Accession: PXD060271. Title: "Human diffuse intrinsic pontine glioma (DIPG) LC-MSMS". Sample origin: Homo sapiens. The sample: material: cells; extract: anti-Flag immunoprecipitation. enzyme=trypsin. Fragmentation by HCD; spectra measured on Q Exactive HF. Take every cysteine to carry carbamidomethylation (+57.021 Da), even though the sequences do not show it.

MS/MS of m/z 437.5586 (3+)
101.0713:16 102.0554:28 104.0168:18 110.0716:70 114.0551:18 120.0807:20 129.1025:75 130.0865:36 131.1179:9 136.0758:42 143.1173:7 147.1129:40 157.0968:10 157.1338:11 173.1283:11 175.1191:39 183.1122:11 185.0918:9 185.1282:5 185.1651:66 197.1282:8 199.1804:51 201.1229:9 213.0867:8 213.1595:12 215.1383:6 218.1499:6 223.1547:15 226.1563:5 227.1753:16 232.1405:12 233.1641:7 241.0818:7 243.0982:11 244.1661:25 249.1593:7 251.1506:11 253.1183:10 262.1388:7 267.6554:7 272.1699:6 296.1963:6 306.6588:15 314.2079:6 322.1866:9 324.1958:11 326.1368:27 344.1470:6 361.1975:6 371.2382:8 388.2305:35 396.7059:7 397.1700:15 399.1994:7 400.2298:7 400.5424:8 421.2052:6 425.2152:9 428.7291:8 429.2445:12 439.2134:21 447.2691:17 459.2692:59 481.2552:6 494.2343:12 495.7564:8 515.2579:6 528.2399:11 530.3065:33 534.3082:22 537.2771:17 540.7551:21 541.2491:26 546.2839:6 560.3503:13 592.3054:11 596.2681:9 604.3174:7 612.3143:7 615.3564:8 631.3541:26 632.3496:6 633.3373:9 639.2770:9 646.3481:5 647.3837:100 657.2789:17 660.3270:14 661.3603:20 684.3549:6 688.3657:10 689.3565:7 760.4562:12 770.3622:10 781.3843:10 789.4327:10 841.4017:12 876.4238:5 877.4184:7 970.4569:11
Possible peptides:
  VIQEALEEHDK | very high, 99%
Mass error: +2.0 ppm
Share of listed intensity explained: 30%
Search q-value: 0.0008
Protein: Reticulocalbin-2 (RCN2, Q14257)
Taxon: Homo sapiens
Measured neutral mass: 1309.654 Da
Order not fixed by the main ion series: V1-I2
Annotation: 129.1025 = y(1)-H2O+, 110.0716 = H immonium, 185.1651 = a(2)+, 147.1129 = y(1)+, 130.0865 = y(1)-NH3+, 102.0554 = E immonium, 541.2491 = y(9)-NH3++, 540.7551 = y(9)-H2O++, 657.2789 = y(5)+, 101.0713 = Q immonium, 841.4017 = y(7)+, 213.1595 = b(2)+, 970.4569 = y(8)+, 528.2399 = y(4)+, 324.1958 = b(3)-NH3+, 770.3622 = y(6)+, 639.2770 = y(5)-H2O+, 262.1388 = y(2)+, 399.1994 = y(3)+, 421.2052 = y(7)++